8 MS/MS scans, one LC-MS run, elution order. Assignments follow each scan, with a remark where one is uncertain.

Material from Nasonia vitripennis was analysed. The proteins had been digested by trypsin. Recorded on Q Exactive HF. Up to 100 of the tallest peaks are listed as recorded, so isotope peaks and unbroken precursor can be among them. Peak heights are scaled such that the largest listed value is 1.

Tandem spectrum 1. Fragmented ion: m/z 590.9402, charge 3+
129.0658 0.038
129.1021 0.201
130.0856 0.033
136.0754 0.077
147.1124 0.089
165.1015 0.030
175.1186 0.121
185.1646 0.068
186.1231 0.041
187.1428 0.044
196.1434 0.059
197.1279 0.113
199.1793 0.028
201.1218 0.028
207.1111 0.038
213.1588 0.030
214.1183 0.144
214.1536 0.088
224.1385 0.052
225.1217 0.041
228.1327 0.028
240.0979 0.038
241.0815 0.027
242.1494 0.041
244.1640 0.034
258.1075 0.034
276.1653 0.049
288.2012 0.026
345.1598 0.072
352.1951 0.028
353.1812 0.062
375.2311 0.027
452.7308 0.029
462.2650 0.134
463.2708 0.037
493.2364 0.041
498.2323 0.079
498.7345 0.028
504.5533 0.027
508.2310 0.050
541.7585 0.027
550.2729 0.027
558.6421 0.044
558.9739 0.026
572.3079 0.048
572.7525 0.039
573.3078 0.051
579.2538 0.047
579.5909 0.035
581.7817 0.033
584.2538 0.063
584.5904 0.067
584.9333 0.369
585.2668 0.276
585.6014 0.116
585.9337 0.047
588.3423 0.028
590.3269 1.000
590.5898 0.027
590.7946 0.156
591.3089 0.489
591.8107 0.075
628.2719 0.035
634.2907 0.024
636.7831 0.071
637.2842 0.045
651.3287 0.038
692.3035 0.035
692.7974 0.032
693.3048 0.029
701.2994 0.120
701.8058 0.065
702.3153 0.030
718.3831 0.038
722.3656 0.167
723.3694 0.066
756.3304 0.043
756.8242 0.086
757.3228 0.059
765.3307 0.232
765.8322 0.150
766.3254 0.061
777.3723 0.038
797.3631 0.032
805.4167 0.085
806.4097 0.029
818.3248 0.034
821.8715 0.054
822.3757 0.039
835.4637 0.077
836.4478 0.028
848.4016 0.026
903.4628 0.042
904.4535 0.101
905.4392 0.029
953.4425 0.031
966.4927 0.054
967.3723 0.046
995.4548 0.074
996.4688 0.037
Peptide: no reliable match

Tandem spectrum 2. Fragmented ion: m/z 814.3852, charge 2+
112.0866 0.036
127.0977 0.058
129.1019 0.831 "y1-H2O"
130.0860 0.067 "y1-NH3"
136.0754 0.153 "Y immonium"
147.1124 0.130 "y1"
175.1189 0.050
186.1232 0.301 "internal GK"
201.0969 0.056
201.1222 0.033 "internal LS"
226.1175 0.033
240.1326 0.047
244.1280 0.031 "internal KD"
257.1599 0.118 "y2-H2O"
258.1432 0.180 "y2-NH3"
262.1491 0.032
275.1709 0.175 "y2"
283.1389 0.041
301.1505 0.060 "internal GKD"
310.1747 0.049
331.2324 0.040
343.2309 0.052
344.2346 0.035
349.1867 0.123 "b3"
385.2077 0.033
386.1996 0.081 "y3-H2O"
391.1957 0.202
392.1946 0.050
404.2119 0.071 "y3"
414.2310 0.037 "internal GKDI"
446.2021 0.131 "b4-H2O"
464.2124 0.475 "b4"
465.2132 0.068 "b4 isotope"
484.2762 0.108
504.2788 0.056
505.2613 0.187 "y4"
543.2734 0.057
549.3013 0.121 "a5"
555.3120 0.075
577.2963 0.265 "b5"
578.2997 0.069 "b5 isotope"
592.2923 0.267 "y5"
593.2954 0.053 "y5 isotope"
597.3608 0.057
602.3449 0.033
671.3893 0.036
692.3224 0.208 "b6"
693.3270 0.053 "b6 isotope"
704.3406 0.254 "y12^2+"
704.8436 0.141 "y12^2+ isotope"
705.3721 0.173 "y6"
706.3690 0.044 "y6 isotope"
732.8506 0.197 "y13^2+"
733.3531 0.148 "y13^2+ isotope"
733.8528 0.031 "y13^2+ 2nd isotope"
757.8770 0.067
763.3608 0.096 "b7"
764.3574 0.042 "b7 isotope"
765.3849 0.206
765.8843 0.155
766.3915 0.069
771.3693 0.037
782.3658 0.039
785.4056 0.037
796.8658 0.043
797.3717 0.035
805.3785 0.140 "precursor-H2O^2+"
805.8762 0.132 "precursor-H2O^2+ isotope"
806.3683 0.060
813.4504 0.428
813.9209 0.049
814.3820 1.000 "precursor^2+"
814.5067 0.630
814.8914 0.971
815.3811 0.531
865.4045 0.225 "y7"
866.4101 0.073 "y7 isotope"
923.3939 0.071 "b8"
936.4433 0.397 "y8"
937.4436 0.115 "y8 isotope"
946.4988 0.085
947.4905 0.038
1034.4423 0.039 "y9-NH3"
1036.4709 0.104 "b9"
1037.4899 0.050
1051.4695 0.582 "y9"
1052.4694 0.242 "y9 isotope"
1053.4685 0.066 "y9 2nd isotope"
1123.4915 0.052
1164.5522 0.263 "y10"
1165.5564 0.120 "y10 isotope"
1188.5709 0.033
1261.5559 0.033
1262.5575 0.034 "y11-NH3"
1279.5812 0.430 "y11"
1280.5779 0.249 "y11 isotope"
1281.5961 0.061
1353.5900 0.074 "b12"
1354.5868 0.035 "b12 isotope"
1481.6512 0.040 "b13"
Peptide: YGKDIDAC(+57.02)LSTEQK
Confidence: 0.99

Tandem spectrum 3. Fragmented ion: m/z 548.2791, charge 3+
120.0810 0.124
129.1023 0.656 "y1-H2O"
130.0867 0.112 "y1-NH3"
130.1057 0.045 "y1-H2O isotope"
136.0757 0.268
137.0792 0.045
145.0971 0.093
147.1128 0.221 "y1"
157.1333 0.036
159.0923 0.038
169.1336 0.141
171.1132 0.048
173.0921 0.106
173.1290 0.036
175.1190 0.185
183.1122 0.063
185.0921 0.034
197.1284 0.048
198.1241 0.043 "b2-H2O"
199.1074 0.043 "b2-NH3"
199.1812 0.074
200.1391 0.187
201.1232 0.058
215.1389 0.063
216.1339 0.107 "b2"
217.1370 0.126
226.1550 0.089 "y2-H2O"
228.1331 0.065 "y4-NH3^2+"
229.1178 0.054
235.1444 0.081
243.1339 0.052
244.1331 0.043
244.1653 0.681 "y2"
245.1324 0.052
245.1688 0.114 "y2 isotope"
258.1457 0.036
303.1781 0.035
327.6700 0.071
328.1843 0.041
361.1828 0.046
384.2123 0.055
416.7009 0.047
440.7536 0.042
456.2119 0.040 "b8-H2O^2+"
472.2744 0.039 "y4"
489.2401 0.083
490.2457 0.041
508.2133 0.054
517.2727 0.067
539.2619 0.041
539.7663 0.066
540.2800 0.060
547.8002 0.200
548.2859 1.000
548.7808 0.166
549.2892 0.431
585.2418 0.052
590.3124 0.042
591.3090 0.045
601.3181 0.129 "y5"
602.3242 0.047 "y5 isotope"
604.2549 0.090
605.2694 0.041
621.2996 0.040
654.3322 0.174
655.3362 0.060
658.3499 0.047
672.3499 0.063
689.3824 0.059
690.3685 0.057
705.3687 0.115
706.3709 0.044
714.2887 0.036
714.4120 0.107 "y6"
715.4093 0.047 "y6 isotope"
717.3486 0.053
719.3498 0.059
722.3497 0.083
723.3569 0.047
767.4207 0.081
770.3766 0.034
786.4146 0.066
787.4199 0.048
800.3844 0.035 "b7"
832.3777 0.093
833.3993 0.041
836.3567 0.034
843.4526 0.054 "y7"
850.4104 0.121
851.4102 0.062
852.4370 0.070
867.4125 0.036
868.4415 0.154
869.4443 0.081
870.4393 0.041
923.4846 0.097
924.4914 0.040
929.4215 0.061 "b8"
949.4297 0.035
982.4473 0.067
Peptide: SKPTEQEEIELDPK
Confidence: 0.99

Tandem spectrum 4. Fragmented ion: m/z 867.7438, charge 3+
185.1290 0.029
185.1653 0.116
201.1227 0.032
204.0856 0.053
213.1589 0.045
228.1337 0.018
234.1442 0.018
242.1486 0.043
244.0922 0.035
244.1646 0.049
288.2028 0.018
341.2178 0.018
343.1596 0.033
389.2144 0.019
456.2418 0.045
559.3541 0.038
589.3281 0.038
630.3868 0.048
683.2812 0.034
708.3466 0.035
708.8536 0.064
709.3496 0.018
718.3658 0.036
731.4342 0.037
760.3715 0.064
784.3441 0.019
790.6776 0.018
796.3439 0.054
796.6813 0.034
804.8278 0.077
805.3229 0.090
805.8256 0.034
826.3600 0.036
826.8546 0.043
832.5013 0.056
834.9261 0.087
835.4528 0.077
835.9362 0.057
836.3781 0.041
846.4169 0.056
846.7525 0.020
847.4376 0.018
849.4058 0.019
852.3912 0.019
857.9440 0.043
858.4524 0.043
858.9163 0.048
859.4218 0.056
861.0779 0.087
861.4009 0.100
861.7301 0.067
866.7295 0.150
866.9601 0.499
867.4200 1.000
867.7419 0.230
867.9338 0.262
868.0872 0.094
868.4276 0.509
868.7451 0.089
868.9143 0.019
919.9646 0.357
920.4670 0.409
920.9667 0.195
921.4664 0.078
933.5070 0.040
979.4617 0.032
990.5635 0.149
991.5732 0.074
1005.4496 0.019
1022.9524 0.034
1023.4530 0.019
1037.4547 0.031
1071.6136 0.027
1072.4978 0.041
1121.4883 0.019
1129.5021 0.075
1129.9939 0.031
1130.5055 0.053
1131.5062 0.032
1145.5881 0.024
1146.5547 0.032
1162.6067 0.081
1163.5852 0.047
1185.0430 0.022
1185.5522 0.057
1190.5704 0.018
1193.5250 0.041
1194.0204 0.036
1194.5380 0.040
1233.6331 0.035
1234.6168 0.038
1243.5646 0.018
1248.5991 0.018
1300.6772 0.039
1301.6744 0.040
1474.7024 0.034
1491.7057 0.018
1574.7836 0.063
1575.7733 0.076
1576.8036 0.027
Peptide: no peptide assigned

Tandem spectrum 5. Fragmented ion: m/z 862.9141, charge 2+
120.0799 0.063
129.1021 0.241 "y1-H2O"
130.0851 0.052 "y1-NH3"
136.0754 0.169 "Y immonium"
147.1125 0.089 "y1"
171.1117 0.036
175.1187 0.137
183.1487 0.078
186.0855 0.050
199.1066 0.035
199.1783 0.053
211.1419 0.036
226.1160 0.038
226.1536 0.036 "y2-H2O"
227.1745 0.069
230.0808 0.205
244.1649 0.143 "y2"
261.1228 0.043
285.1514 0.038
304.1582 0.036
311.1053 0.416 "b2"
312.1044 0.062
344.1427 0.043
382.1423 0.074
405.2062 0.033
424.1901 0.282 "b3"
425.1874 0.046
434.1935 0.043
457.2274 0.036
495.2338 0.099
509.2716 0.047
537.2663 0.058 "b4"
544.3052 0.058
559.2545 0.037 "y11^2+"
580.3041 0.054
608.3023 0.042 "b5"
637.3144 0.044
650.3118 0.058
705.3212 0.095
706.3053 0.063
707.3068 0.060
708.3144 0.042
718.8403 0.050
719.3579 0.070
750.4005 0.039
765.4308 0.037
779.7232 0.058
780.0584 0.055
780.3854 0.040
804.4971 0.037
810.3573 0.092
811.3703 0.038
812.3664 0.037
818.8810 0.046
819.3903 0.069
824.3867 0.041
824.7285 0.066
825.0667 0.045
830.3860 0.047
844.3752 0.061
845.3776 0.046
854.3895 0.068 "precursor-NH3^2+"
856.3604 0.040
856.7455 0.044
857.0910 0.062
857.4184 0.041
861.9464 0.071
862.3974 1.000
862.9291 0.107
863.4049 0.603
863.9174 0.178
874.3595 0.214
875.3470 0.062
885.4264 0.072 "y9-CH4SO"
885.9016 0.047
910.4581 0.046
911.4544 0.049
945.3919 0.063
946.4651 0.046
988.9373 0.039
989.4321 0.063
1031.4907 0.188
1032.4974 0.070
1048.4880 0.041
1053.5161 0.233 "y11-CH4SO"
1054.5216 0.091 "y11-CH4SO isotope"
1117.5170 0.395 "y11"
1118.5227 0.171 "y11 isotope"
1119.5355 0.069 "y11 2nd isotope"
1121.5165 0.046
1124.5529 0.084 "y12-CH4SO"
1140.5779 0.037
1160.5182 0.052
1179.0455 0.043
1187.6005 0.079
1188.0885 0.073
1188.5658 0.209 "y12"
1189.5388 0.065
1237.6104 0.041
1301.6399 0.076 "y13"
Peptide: YM(+15.99)ILAPAAM(+15.99)AAETDPK
Confidence: 0.90

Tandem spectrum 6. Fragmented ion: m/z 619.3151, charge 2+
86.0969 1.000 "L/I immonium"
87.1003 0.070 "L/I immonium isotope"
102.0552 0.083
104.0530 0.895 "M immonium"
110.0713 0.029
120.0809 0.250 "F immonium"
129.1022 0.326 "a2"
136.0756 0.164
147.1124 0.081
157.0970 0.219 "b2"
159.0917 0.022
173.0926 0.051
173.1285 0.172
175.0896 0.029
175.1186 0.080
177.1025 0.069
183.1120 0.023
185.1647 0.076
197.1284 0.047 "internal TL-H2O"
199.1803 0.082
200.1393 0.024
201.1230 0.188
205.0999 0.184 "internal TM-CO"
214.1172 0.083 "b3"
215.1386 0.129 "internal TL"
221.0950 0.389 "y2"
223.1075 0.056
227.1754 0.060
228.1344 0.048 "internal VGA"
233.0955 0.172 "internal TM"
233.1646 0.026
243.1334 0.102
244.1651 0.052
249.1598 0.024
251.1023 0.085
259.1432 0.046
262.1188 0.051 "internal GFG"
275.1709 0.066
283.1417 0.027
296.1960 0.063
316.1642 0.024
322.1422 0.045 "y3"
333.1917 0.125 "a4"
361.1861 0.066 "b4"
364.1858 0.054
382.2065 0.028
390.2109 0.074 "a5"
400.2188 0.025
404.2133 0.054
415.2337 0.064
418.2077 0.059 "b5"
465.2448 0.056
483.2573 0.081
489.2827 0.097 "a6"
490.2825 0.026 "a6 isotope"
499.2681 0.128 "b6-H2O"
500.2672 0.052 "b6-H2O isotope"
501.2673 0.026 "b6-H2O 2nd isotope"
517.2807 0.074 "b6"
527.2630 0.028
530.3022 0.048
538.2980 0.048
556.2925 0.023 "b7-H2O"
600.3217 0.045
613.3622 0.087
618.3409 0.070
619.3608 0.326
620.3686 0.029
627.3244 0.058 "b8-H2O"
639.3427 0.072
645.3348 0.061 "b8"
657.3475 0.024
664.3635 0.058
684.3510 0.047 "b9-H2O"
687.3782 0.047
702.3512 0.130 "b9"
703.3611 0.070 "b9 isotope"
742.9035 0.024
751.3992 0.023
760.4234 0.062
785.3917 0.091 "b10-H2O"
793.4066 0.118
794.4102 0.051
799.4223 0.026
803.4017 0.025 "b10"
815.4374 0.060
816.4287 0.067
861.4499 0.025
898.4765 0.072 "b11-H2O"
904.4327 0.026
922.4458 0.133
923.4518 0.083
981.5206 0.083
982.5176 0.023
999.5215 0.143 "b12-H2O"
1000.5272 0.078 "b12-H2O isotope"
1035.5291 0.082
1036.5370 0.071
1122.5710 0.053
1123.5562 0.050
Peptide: GVGFGVGAGTLTMA
Confidence: 0.99
Apparently also in the isolation window: LSLEEFIEGAK (2+, m/z 618.33): y1 147.1124, b2 201.1230, y3 275.1709, y4 404.2133, y6 664.3635, y7 793.4066, y8 922.4458, y9 1035.5291, y10 1122.5710

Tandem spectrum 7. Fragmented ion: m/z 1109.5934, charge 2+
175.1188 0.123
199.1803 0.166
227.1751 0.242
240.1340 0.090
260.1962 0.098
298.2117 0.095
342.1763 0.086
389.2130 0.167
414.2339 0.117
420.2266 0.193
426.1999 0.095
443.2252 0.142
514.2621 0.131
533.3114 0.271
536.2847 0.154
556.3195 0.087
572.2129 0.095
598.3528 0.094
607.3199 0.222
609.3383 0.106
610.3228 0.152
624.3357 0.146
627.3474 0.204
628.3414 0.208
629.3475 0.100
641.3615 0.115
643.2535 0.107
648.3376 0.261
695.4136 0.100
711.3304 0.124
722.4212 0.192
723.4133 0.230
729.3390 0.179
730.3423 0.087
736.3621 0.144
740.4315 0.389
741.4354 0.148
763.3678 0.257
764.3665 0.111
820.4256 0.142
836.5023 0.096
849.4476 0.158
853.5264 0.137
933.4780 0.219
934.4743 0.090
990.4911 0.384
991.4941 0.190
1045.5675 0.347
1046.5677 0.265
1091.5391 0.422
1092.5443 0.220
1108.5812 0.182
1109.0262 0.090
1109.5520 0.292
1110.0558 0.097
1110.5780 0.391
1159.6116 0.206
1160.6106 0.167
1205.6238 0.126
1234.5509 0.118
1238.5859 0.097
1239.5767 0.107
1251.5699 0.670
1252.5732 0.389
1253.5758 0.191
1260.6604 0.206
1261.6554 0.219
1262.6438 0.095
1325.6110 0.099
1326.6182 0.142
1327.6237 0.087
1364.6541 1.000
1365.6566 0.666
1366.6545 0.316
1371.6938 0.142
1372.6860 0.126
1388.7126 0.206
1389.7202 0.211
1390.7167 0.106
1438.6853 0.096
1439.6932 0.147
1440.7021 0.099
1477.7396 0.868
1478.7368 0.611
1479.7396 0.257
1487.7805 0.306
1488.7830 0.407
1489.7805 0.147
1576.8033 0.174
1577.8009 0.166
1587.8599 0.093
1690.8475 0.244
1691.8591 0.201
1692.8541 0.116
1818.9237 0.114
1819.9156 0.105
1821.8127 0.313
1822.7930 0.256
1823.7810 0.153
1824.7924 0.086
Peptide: unknown
A peptide near this m/z would explain some peaks: GSLEDQVVQTNPVLEAFGNAK (2+, m/z 1108.56): y4 389.2130, y5 536.2847, y6 607.3199, b7 729.3390, y7 736.3621, y8 849.4476, y10 1045.5675, y11 1159.6116, y12 1260.6604, y13 1388.7126, y14 1487.7805

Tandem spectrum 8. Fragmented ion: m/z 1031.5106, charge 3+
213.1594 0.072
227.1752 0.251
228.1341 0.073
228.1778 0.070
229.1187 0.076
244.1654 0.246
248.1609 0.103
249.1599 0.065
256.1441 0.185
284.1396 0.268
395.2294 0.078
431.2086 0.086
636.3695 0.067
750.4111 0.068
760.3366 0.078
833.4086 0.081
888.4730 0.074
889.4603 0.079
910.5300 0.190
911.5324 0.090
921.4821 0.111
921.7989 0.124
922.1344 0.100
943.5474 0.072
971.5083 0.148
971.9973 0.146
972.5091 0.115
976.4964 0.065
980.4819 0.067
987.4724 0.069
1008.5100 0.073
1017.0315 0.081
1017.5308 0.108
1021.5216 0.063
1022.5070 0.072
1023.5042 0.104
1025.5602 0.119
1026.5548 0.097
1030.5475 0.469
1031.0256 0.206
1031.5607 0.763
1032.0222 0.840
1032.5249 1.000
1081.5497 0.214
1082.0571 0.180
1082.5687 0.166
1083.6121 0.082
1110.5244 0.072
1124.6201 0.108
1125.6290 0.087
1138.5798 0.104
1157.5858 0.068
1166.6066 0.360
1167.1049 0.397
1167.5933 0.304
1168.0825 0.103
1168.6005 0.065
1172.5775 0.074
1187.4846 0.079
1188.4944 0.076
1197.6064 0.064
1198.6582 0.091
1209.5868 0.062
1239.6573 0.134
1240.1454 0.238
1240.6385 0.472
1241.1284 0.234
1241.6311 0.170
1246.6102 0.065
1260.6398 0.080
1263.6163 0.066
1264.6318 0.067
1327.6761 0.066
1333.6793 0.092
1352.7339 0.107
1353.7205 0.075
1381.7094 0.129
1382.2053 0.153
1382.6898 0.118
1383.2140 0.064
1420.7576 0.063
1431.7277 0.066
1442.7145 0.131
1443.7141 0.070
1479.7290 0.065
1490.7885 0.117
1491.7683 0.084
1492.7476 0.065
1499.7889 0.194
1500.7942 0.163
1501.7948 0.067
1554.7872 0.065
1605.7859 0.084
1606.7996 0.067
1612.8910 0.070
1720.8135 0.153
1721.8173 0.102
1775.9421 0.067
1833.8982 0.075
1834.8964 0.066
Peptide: no peptide assigned